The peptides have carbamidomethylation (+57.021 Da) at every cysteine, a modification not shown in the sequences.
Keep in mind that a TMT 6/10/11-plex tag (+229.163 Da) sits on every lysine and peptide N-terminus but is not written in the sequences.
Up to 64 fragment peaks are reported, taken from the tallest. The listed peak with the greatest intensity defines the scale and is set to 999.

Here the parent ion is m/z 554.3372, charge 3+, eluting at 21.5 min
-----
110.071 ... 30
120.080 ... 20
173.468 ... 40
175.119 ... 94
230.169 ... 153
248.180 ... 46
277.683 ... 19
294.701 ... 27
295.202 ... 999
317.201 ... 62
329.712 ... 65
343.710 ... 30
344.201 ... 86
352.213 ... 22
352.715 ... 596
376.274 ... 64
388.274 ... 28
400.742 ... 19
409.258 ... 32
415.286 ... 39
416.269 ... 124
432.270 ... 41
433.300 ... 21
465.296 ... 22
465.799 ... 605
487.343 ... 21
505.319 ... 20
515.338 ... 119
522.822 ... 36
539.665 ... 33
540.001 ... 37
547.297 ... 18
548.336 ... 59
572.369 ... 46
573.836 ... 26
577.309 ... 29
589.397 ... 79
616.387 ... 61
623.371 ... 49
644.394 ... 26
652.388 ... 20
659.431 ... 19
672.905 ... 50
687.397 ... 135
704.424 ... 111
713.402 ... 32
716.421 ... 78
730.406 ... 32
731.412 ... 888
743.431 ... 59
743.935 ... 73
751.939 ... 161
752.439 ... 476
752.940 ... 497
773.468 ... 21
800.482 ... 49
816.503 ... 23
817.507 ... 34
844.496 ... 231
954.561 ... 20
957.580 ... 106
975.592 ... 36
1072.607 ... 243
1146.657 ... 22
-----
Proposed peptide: SVVTDILN[+0.9840]GKR (confidence 0.99)
Monoisotopic mass: 1659.9925 Da | Matched intensity: 71% | From protein: Alpha-glucuronidase (aguA, G0S1X2) | Protein positions: 447-457
Fragment ions: y3 2+ at 295.202, b5 at 731.412, y6 2+ at 465.799, y4 2+ at 352.715, b8 at 1072.607, b6 at 844.496, tag ion at 230.169, y4-NH3 at 687.397, b2 at 416.269, b3 at 515.338, y4 at 704.424, b7 at 957.580, y1 at 175.119, y4-NH3 2+ at 344.201, y3 at 589.397, b1 at 317.201, b4 at 616.387, precursor-H2O 3+ at 548.336, y10 2+ at 672.905, y5-NH3 at 800.482, y9 2+ at 623.371, y3-NH3 at 572.369, int(GK) at 415.286, y5 at 817.507, y5 2+ at 409.258, b5-H2O at 713.402, a2 at 388.274, y8 2+ at 573.836, a6 at 816.503, y8 at 1146.657, a3 at 487.343, y5-NH3 2+ at 400.742

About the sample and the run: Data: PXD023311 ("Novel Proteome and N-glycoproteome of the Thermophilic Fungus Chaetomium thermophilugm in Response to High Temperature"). Sample species: Thermochaetoides thermophila. Recorded for this sample: strain: CGMCC 3.17990; material: mycelium; medium: CCM medium; time: 3 days growth; temperature: 30, 50 and 55 °C mixed in one TMT set; fraction: 11. Digest: trypsin. Acquisition details: instrument Q Exactive Plus, fragmentation HCD.